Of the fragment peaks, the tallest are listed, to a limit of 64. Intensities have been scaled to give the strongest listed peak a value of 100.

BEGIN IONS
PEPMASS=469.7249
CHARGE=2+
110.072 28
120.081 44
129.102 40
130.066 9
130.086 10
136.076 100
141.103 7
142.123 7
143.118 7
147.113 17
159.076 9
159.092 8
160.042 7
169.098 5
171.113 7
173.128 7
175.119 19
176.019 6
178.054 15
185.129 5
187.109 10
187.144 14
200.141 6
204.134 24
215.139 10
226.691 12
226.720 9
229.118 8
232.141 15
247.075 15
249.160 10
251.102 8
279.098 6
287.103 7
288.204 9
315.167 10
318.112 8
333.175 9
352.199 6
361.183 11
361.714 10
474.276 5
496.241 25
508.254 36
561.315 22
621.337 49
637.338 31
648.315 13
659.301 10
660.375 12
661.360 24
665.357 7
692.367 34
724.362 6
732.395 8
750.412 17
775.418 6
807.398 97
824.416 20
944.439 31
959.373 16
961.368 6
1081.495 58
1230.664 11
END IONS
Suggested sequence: MN[Deamidated]ALFEGR, confident, 99%
Calculated monoisotopic mass: 937.4328 Da
Explained intensity: 29%
Source protein: Pinin (PNN, Q9H307)
Protein positions: 263-270
Stretches of unproven order: none
Peak assignments:
* 175.119 = y1 +R
* 232.141 = y2 +G
* 361.183 = y3 +E
* 508.254 = y4 +F
* 621.337 = y5 +L
* 692.367 = y6 +A
* 807.398 = y7 +N[Deamidated]
* 247.075 = b2 +MN[Deamidated]
* 318.112 = b3 +A
* 120.081 = F immonium

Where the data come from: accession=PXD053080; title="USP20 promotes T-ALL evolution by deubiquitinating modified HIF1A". The origin of the sample is Homo sapiens. NP-40 lysis of USP20-Flag-overexpressing cells; anti-Flag or IgG immunoprecipitation with Protein A/G beads; tryptic digestion; nanoLC (EASY-nLC 1200, 25 cm C18, 90 min gradient) on an Orbitrap Exploris 480 with DDA HCD; MaxQuant search. The protein sample was treated with trypsin for digestion. The instrument in this experiment was Orbitrap Exploris 480. Fragments with a clear isotope pattern were recalculated as singly charged ions.